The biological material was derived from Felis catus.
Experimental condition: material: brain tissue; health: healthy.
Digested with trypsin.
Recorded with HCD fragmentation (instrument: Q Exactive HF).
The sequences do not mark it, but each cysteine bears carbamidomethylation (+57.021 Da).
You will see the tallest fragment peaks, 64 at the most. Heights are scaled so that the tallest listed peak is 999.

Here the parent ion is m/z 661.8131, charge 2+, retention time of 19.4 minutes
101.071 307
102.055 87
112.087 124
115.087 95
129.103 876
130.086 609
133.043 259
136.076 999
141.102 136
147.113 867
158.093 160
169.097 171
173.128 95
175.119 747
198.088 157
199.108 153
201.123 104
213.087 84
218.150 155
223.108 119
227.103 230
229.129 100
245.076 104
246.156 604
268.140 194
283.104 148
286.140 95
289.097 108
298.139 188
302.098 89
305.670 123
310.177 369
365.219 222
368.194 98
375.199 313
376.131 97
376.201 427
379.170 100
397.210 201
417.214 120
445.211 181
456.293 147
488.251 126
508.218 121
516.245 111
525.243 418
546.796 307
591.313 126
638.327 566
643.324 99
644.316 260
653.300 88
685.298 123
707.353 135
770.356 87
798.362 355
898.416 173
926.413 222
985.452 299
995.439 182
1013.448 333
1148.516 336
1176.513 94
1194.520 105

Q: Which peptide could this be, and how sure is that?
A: [Gln->pyro-Glu]-QRQEICQSYK, very strong, 99%

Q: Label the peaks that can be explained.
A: 101.07 (immonium Q) | 102.06 (immonium E) | 112.09 (immonium R-17) | 129.10 (y1-18) | 130.09 (y1-17) | 133.04 (immonium C(cam)) | 136.08 (immonium Y) | 147.11 (y1) | 268.14 (b2) | 310.18 (y2) | 376.13 (internal CQS) | 379.17 (b3-17) | 397.21 (y3) | 508.22 (b4-17) | 525.24 (b4) | 638.33 (b5) | 653.30 (precursor-17^2) | 685.30 (y5) | 798.36 (b6) | 898.42 (a7) | 926.41 (b7) | 985.45 (a8) | 995.44 (b8-18) | 1013.45 (b8) | 1148.52 (a9) | 1176.51 (b9)

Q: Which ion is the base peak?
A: You are looking at immonium Y at m/z 136.076, which corresponds to the immonium ion of tyrosine.

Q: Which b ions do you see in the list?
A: b2, b4, b5, b6, b7, b8 and b9.

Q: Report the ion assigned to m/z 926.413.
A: At m/z 926.413 the ion is b7, which denotes the first 7 residues (QRQEICQ), charge 1+.

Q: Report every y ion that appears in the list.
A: y1, y2, y3 and y5.